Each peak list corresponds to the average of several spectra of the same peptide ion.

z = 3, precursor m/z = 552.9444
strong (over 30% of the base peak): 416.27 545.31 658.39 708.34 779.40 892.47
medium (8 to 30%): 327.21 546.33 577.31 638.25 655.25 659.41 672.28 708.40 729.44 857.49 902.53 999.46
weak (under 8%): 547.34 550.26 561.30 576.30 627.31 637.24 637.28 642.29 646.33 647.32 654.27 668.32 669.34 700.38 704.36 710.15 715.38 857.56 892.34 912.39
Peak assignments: y4 416.27 | y5 545.31 | y6 658.39 | y7 729.44 | y8 857.49 | b6 672.28 | b9 999.46 | b6-18 654.27 | b6-17 655.25
Ranked matches:
  EDLNAEQQAIEAVAR	0.90
Mods: none
Theoretical neutral mass: 1655.8115 Da
Share of listed intensity explained: 43%

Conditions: The origin of the sample is Zea mays. The method of fragmentation was CID.